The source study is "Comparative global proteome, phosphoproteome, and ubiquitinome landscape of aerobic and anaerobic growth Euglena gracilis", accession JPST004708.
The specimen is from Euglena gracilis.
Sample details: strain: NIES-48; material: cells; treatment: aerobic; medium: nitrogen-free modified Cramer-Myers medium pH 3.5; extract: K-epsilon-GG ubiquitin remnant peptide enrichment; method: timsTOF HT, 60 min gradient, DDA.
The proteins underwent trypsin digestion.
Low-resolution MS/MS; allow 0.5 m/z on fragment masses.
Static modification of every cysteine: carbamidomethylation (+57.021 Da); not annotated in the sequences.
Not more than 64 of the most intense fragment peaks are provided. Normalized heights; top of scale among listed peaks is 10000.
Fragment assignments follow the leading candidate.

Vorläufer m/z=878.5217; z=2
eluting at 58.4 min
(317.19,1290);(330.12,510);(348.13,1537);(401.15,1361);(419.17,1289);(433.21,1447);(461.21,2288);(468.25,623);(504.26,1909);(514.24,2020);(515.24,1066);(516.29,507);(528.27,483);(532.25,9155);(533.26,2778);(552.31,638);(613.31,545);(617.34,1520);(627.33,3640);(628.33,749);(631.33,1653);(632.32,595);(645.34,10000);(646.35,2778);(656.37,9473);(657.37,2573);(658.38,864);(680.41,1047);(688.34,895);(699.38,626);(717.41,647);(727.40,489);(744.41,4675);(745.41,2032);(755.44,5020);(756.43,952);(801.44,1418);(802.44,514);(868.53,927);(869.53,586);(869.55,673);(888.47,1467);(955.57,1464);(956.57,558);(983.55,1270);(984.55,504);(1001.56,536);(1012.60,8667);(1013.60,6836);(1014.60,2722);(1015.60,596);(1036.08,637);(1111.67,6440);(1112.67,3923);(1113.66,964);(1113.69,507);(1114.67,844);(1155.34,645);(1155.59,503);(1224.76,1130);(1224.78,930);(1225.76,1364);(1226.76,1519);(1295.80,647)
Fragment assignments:
| m/z | ion |
|---|---|
| 317.19 | y3 +LGK |
| 656.37 | y6 +PEL |
| 755.44 | y7 +V |
| 868.53 | y8 +I |
| 955.57 | y9 +S |
| 1012.60 | y10 +G |
| 1111.67 | y11 +V |
| 1224.76 | y12 +I |
| 1295.80 | y13 +A |
| 348.13 | b3 +LSM(+15.99) |
| 461.21 | b4 +L |
| 532.25 | b5 +A |
| 645.34 | b6 +I |
| 744.41 | b7 +V |
| 801.44 | b8 +G |
| 888.47 | b9 +S |
| 1001.56 | b10 +I |
| 330.12 | b3-H2O |
| 514.24 | b5-H2O |
| 627.33 | b6-H2O |
| 727.40 | b7-NH3 |
| 983.55 | b10-H2O |
| 433.21 | a4 |
| 504.26 | a5 |
| 617.34 | a6 |
| 533.26 | b5 iso1 |
| 646.35 | b6 iso1 |
| 657.37 | y6 iso1 |
| 745.41 | b7 iso1 |
| 756.43 | y7 iso1 |
| 802.44 | b8 iso1 |
| 956.57 | y9 iso1 |
| 1013.60 | y10 iso1 |
| 1112.67 | y11 iso1 |
Plausible peptides:
* LSM(+15.99)LAIVGSIVPELLGK (prob. 0.99)
Molecular formula: C80H142N18O23S | Intensity explained: 79% | Backbone bonds with an ion: 10 of 16 | Observed mass: 1755.029 Da | Order not shown by the fragments: L1-M3, P12-L14, L15-K17